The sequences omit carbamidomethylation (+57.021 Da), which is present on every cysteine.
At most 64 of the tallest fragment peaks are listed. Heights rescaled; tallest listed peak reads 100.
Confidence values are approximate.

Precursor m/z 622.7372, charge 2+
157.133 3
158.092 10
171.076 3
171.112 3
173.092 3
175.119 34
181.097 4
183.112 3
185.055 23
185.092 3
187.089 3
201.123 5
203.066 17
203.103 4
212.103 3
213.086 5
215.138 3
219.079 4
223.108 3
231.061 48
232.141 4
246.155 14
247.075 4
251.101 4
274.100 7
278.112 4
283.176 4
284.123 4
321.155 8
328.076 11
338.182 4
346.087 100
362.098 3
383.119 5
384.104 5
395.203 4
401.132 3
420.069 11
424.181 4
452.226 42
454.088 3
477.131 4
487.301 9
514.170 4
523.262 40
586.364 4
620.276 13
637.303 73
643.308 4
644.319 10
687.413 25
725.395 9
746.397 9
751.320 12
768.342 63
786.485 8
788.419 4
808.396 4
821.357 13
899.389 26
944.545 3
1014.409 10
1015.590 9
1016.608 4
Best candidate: DDDMMNAGGYR - very high, 99%
Mass error: +0.1 ppm | Bond coverage: 9 of 10 | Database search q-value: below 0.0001 | Taxon: Ruegeria pomeroyi | Stretches of unproven order: none
Explained peaks: 175.119 y1 | 338.182 y2 | 395.203 y3 | 452.226 y4 | 523.262 y5 | 637.303 y6 | 768.342 y7 | 899.389 y8 | 1014.409 y9 | 231.061 b2 | 346.087 b3 | 477.131 b4 | 158.092 y1-NH3 | 321.155 y2-NH3 | 620.276 y6-NH3 | 751.320 y7-NH3 | 328.076 b3-H2O | 203.066 a2 | 219.079 int. DM-CO | 247.075 int. DM | 278.112 int. GGY | 362.098 int. DDM
Probable co-eluting peptide: ETAGTVTVAQIR [z=2] - 487.301 y4 | 586.364 y5 | 687.413 y6 | 786.485 y7 | 944.545 y9 | 1015.590 y10

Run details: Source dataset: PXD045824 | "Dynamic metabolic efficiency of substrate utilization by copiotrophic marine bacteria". Species in the dataset: Alteromonas macleodii and Ruegeria pomeroyi DSS-3. Sample conditions: strain: DSS-3; material: cells; medium: acetate. Enzyme: trypsin. MS used: Orbitrap Fusion.